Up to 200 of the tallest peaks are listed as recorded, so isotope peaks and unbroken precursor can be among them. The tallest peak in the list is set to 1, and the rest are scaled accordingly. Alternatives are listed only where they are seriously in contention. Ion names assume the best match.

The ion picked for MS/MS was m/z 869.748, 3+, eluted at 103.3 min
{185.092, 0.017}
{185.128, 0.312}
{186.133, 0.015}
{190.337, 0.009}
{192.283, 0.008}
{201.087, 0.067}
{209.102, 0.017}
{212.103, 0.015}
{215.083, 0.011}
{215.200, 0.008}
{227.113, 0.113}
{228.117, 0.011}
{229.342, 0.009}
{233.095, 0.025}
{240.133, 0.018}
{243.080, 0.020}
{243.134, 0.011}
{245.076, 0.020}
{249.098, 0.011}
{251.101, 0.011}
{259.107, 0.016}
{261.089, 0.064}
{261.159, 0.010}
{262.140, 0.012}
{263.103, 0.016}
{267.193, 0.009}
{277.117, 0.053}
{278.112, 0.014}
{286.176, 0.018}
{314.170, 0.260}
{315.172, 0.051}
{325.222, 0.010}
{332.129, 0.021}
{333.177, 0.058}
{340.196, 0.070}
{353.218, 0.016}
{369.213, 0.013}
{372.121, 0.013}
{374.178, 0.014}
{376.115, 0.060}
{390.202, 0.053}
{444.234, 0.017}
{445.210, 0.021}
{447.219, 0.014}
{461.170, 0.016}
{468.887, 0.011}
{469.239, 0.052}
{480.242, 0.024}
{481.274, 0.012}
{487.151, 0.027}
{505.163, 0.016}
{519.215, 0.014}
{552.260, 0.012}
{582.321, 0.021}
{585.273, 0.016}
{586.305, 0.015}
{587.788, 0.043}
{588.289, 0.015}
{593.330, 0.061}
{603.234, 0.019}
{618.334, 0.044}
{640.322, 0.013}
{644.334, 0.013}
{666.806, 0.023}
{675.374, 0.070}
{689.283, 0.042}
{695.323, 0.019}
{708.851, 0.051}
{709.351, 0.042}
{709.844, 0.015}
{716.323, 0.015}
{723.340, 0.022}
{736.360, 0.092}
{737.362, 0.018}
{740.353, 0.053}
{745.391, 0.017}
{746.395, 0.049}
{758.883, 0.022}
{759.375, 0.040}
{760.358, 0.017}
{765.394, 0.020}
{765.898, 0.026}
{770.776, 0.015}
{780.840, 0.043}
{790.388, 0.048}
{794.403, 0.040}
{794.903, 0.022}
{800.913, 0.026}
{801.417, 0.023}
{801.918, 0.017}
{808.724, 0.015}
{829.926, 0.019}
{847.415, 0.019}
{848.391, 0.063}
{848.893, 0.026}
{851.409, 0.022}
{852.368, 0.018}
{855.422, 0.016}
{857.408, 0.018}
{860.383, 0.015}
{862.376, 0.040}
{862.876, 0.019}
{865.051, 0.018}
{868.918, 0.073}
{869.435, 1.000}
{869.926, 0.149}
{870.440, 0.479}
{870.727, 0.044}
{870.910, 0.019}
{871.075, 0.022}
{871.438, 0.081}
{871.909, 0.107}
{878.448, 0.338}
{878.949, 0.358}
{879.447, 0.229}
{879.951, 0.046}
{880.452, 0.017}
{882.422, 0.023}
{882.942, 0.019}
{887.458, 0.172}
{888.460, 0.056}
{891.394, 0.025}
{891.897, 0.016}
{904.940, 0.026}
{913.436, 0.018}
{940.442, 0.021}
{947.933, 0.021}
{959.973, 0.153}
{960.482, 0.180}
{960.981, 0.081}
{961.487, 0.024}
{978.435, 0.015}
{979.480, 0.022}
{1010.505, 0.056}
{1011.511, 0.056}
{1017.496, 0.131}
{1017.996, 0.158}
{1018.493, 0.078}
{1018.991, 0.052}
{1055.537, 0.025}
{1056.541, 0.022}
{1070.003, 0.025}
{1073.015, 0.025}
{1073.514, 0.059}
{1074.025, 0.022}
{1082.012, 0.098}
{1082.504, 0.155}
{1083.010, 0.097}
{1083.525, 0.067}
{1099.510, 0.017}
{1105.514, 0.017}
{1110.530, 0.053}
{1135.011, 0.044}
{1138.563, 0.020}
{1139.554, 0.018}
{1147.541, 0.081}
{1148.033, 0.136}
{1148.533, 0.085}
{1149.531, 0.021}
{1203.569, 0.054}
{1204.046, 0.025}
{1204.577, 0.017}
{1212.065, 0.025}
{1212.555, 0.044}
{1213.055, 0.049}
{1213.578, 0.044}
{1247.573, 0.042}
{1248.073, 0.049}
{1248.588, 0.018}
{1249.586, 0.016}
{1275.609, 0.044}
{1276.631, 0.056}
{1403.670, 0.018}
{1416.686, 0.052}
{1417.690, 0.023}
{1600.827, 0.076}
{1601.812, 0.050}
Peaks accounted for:
* 227.113 = y_2
* 340.196 = y_3
* 469.239 = y_4
* 582.321 = y_5
* 745.391 = y_6
* 1010.505 = y_8
* 1138.563 = y_9
* 1275.609 = y_10
* 1403.670 = y_11
* 758.883 = y_12(2+)
* 794.403 = y_13(2+)
* 829.926 = y_14(2+)
* 878.448 = y_15(2+)
* 959.973 = y_16(2+)
* 1017.496 = y_17(2+)
* 1082.012 = y_18(2+)
* 1147.541 = y_19(2+)
* 1212.065 = y_20(2+)
* 1247.573 = y_21(2+)
* 185.128 = b_2
* 314.170 = b_3
* 445.210 = b_4
* 689.283 = b_6
* 1070.003 = b_18(2+)
* 209.102 = y_2-H2O
* 855.422 = y_7-H2O
* 1073.015 = y_18-H2O(2+)
* 1073.514 = y_18-NH3(2+)
* 286.176 = a_3
* 201.087 = internal AE
* 233.095 = internal EM-CO
* 240.133 = internal PAA
* 243.080 = internal EM-H2O
* 243.134 = internal LE
* 245.076 = internal ED
* 261.089 = internal EM
* 332.129 = internal AEM
* 353.218 = internal PAAL
* 376.115 = internal MED
* 461.170 = internal AEME
* 481.274 = internal PAALQ
* 618.334 = internal PAALQH
* 186.133 = b_2+i
* 228.117 = y_2+i
* 315.172 = b_3+i
* 794.903 = y_13(2+)+i
* 878.949 = y_15(2+)+i
* 879.447 = y_15(2+)+2i
* 879.951 = y_15(2+)+3i
* 960.482 = y_16(2+)+i
* 960.981 = y_16(2+)+2i
* 961.487 = y_16(2+)+3i
* 1011.511 = y_8+i
* 1017.996 = y_17(2+)+i
* 1018.493 = y_17(2+)+2i
* 1018.991 = y_17(2+)+3i
* 1074.025 = y_18-NH3(2+)+i
* 1082.504 = y_18(2+)+i
* 1083.010 = y_18(2+)+2i
* 1148.033 = y_19(2+)+i
* 1148.533 = y_19(2+)+2i
* 1248.073 = y_21(2+)+i
Plausible peptides:
1. LAEMEDYPAALQHQHQYLELAH (0.99)
Modifications: none | Formula: C116H171N31O36S | Monoisotopic mass: 2606.2224 Da | Source protein: Tonsoku-like protein (TONSL, Q96HA7) | Taxon: Homo sapiens | Stretches of unproven order: H15-Q16, A21-H22

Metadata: The sample derives from Homo sapiens. Dissociation method: HCD.